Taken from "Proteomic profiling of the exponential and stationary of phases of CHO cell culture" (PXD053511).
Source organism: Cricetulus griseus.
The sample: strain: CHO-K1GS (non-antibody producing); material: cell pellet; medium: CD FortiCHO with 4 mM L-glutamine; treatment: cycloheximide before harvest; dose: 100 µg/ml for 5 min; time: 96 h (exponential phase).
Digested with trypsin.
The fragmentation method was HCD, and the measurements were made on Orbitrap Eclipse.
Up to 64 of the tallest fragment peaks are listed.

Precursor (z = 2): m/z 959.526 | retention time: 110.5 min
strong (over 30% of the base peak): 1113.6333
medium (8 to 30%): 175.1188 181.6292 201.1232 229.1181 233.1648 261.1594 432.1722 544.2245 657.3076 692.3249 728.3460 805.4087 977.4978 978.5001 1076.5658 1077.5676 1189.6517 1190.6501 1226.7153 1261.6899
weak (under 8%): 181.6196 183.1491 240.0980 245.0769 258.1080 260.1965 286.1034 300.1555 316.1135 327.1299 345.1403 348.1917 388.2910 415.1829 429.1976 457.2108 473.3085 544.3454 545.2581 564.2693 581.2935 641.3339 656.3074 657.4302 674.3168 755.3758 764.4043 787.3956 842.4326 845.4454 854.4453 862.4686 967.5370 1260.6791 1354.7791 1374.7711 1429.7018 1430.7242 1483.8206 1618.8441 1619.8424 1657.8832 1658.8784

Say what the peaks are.
y2 = 260.1965 | y4 = 473.3085 | y5 = 544.3454 | y6 = 657.4302 | y10 = 1113.6333 | y11 = 1226.7153 | y12 = 1354.7791 | y13 = 1483.8206 | y15 = 1657.8832 | b2 = 261.1594 | b3 = 348.1917 | b5 = 564.2693 | b6 = 692.3249 | b7 = 805.4087 | b6-18 = 674.3168 | b7-18 = 787.3956 | a2 = 233.1648 | internal SEQ-18 = 327.1299 | internal SEQ = 345.1403 | internal SSEQ = 432.1722 | internal PMEV = 457.2108 | internal PMEVIA = 641.3339 | y15 iso1 = 1658.8784

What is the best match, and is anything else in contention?
1. FISSEQIPMEVIANVIK 0.99
Probably mixed in: DLADELALVDVMEDKLK (2+), giving b2 = 229.1181 | b3 = 300.1555 | y3 = 388.2910 | b4 = 415.1829 | b5 = 544.2245 | b6 = 657.3076 | b7 = 728.3460 | y7 = 862.4686 | y8 = 977.4978 | y9 = 1076.5658 | y10 = 1189.6517 | y11 = 1260.6791